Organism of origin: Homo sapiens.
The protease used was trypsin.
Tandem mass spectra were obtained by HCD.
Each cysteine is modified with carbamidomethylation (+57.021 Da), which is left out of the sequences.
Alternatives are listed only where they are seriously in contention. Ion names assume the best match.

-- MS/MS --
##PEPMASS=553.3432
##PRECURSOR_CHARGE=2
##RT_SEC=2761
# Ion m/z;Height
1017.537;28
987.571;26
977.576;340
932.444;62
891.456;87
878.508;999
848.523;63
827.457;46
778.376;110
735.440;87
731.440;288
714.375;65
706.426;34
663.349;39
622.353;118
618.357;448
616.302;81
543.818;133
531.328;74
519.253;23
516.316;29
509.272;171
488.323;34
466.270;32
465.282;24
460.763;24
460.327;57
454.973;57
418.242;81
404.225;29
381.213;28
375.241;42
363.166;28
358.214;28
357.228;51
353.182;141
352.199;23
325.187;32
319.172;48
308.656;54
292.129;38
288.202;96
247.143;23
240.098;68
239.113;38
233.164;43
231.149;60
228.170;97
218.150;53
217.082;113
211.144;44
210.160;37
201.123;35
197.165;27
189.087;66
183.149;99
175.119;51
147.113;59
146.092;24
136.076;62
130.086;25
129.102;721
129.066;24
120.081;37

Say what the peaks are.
{"175.12": "y1 +R", "319.17": "y3 +GS", "418.24": "y4 +V", "531.33": "y5 +L", "618.36": "y6 +S", "731.44": "y7 +I", "878.51": "y8 +F", "977.58": "y9 +V", "228.17": "b2 +KV", "375.24": "b3 +F", "488.32": "b4 +I", "210.16": "b2-H2O", "211.14": "b2-NH3", "357.23": "b3-H2O", "358.21": "b3-NH3", "460.33": "a4", "201.12": "internal IS", "247.14": "internal VF", "120.08": "imm. F"}

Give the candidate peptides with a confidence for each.
KVFISLVGSR [0.90]

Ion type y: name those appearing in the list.
y1, y3, y4, y5, y6, y7, y8 and y9.

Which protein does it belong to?
Harmonin (USH1C, Q9Y6N9), residues 211 to 220.

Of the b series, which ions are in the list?
b2, b3 and b4.